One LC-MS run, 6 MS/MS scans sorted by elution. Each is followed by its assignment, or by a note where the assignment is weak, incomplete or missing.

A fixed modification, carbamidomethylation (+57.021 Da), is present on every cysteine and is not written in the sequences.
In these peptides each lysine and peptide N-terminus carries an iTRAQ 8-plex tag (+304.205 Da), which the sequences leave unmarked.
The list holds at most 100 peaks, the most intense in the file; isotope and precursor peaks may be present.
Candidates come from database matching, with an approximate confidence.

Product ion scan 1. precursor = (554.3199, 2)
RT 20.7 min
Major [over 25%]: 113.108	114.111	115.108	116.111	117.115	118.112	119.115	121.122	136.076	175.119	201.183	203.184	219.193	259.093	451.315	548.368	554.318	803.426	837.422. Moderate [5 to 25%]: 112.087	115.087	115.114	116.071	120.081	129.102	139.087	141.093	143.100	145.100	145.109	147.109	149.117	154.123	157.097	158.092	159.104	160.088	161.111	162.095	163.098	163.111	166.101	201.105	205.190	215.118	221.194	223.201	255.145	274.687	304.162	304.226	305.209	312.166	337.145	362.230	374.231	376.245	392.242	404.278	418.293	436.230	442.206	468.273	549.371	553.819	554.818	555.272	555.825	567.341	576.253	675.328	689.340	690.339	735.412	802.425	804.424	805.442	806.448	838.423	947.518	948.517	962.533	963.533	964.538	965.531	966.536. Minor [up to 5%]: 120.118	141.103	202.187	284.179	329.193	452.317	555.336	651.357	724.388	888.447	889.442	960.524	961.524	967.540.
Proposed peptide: LLSCGPR picked at isotope +1 (tentative)
Measured neutral mass: 1106.625 Da (M+1 peak)
Fragment matches: 175.12 (y1), 329.19 (y3), 576.25 (y5), 689.34 (y6), 418.29 (b1), 158.09 (y1-NH3), 255.15 (y2-NH3), 312.17 (y3-NH3), 553.82 (precursor^2+), 112.09 (R-NH3 immonium), 113.11 (reporter ion), 114.11 (reporter ion), 115.11 (reporter ion), 115.11 (reporter ion), 116.11 (reporter ion), 117.12 (reporter ion), 118.11 (reporter ion), 119.12 (reporter ion), 120.12 (reporter ion), 121.12 (reporter ion), 554.32 (precursor^2+ 13C), 554.82 (precursor^2+ 13C2), 690.34 (y6 13C)

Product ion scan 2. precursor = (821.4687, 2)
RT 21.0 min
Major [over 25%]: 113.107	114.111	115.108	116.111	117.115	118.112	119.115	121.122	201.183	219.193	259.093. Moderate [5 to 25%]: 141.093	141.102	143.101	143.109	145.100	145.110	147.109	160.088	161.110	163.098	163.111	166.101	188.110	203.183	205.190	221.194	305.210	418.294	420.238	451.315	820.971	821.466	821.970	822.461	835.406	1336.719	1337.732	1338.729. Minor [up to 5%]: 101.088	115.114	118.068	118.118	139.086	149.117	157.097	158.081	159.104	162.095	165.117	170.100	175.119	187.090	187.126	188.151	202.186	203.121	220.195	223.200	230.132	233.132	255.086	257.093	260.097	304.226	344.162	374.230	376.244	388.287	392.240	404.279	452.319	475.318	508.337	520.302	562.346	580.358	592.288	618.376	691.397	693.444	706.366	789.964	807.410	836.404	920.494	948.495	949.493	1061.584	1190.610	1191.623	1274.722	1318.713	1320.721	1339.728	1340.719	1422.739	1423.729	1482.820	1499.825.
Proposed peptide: SQGEELIEK picked at isotope +1 (fairly confident)
Modifications: only the fixed ones
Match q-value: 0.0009
Measured neutral mass: 1640.923 Da (M+1 peak)
Fragment matches: 451.32 (y1), 580.36 (y2), 693.44 (y3), 392.24 (b1), 520.30 (b2), 706.37 (b4), 835.41 (b5), 948.50 (b6), 1061.58 (b7), 1190.61 (b8), 562.35 (y2-H2O), 807.41 (a5), 920.49 (a6), 820.97 (precursor^2+), 305.21 (whole tag), 113.11 (reporter ion), 114.11 (reporter ion), 115.11 (reporter ion), 115.11 (reporter ion), 116.11 (reporter ion), 117.12 (reporter ion), 118.11 (reporter ion), 118.12 (reporter ion), 119.12 (reporter ion), 121.12 (reporter ion), 452.32 (y1 13C), 821.47 (precursor^2+ 13C), 821.97 (precursor^2+ 13C2), 836.40 (b5 13C), 949.49 (b6 13C), 1191.62 (b8 13C)

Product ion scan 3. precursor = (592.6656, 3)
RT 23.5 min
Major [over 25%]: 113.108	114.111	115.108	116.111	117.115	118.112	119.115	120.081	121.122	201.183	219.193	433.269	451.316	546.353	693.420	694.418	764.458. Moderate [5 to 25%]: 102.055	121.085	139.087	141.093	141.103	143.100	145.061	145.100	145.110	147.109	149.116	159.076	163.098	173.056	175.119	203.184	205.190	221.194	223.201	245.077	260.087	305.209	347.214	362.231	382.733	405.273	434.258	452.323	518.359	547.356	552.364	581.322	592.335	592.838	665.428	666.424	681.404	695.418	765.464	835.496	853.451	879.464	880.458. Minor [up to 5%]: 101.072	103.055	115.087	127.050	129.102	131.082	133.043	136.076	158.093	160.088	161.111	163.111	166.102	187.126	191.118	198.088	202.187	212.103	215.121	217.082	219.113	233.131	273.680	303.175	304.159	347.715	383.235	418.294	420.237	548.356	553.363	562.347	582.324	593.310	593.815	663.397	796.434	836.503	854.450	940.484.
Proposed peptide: GALFAASGDETK picked at isotope +1 (confident)
Modifications: only the fixed ones
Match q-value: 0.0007
Measured neutral mass: 1774.975 Da (M+1 peak)
Fragment matches: 451.32 (y1), 552.36 (y2), 681.40 (y3), 796.43 (y4), 853.45 (y5), 940.48 (y6), 362.23 (b1), 433.27 (b2), 546.35 (b3), 693.42 (b4), 764.46 (b5), 835.50 (b6), 663.40 (y3-H2O), 405.27 (a2), 518.36 (a3), 665.43 (a4), 127.05 (internal SG-H2O), 131.08 (internal AS-CO), 145.06 (internal SG), 159.08 (internal AS), 173.06 (internal GD), 191.12 (internal FA-CO), 217.08 (internal DE-CO), 219.11 (internal FA), 245.08 (internal DE), 260.09 (internal SGD), 102.06 (E immonium), 305.21 (whole tag), 113.11 (reporter ion), 114.11 (reporter ion), 115.11 (reporter ion), 116.11 (reporter ion), 117.12 (reporter ion), 118.11 (reporter ion), 119.12 (reporter ion), 121.12 (reporter ion), 452.32 (y1 13C), 547.36 (b3 13C), 548.36 (b3 13C2), 553.36 (y2 13C), 694.42 (b4 13C), 695.42 (b4 13C2), 765.46 (b5 13C), 836.50 (b6 13C), 854.45 (y5 13C)

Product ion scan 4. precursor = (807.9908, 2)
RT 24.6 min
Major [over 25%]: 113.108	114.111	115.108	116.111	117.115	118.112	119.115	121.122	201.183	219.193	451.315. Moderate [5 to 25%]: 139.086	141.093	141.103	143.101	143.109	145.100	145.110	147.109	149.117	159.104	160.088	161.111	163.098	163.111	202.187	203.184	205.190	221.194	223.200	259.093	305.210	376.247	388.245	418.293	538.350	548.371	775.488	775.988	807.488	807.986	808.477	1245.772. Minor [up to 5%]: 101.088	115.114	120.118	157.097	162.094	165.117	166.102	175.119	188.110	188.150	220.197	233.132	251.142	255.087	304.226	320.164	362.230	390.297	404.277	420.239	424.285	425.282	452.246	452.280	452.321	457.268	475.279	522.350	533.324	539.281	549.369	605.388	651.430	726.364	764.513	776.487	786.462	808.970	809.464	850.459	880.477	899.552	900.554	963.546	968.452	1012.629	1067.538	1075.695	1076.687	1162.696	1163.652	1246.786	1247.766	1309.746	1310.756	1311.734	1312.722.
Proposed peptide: M(ox)SPTLLISK picked at isotope +1 (leaning)
Measured neutral mass: 1613.967 Da (M+1 peak)
Fragment matches: 451.32 (y1), 538.35 (y2), 651.43 (y3), 764.51 (y4), 1075.70 (y7), 452.25 (b1), 539.28 (b2), 850.46 (b5), 963.55 (b6), 1163.65 (b8), 475.28 (b2-CH4SO), 786.46 (b5-CH4SO), 1012.63 (b7-CH4SO), 775.49 (precursor-CH4SO^2+), 807.49 (precursor^2+), 305.21 (whole tag), 113.11 (reporter ion), 114.11 (reporter ion), 115.11 (reporter ion), 115.11 (reporter ion), 116.11 (reporter ion), 117.12 (reporter ion), 118.11 (reporter ion), 119.12 (reporter ion), 120.12 (reporter ion), 121.12 (reporter ion), 452.32 (y1 13C), 775.99 (precursor-CH4SO^2+ 13C), 776.49 (precursor-CH4SO^2+ 13C2), 807.99 (precursor^2+ 13C)

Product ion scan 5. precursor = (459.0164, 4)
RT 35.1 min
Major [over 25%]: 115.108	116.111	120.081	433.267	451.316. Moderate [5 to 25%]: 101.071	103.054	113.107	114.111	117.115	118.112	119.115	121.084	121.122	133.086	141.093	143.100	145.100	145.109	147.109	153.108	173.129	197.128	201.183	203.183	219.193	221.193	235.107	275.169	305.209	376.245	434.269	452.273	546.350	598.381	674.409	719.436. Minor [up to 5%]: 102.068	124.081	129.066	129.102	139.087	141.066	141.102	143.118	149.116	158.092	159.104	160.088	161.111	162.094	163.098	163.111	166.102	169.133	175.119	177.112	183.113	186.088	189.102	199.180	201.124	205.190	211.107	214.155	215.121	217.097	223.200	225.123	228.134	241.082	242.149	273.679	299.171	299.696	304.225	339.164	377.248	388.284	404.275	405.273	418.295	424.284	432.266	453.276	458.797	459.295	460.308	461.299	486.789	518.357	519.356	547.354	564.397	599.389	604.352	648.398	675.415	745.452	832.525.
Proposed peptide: AGIQLNAN(deam)FFK picked at isotope +1 (leaning) / AGIQLN(deam)ANFFK picked at isotope +1 (doubtful)
Measured neutral mass: 1832.036 Da (M+1 peak)
Fragment matches (top candidate): 451.32 (y1), 598.38 (y2), 299.70 (y2^2+), 745.45 (y3), 376.25 (b1), 433.27 (b2), 546.35 (b3), 674.41 (b4), 405.27 (a2), 518.36 (a3), 299.17 (internal GIQ), 101.07 (Q immonium), 305.21 (whole tag), 113.11 (reporter ion), 114.11 (reporter ion), 115.11 (reporter ion), 116.11 (reporter ion), 117.12 (reporter ion), 118.11 (reporter ion), 119.12 (reporter ion), 121.12 (reporter ion), 377.25 (b1 13C), 434.27 (b2 13C), 519.36 (a3 13C), 547.35 (b3 13C), 599.39 (y2 13C), 675.42 (b4 13C)

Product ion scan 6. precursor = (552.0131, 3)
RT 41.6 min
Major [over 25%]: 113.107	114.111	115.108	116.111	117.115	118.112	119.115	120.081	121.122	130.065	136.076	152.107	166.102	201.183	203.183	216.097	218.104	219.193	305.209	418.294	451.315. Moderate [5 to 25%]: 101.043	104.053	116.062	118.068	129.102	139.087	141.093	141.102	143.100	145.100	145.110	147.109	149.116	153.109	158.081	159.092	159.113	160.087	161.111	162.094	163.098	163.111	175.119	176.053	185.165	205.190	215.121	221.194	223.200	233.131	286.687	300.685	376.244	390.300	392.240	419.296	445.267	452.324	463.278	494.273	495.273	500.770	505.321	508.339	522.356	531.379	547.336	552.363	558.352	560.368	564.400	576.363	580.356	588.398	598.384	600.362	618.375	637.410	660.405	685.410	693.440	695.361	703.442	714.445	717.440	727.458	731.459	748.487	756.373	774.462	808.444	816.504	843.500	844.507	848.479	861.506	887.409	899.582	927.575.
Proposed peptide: ILGWSVLEK picked at isotope +1 (confident)
Modifications: only the fixed ones
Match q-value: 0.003
Measured neutral mass: 1653.017 Da (M+1 peak)
Fragment matches: 451.32 (y1), 580.36 (y2), 693.44 (y3), 418.29 (b1), 531.38 (b2), 588.40 (b3), 861.51 (b5), 843.50 (b5-H2O), 390.30 (a1), 159.09 (W immonium), 305.21 (whole tag), 113.11 (reporter ion), 114.11 (reporter ion), 115.11 (reporter ion), 116.11 (reporter ion), 117.12 (reporter ion), 118.11 (reporter ion), 119.12 (reporter ion), 121.12 (reporter ion), 419.30 (b1 13C), 844.51 (b5-H2O 13C)

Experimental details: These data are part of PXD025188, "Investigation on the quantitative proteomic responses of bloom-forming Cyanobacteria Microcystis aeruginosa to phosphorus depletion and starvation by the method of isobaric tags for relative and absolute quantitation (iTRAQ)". Biological source: Microcystis aeruginosa. The study asks how phosphorus limitation changes the proteome of the bloom-forming cyanobacterium Microcystis aeruginosa FACHB-905 and its microcystin production. Cultures were grown for 7 days at 5.4, 0.054 or 0 mg/L phosphorus, and biological replicates were combined in one 8-plex iTRAQ experiment. The runs are the 15 SCX fractions of that single labelled mixture. The sample: strain: FACHB-905; material: cells; medium: BG-11 with varied phosphorus; time: 7 days; mixed conditions: phosphorus 5.4 mg/L (2 replicates), 0.054 mg/L (3 replicates), 0 mg/L (3 replicates); fraction: SCX fraction 6. The proteins had been digested by trypsin. Fragmentation: HCD; instrument: Q Exactive HF.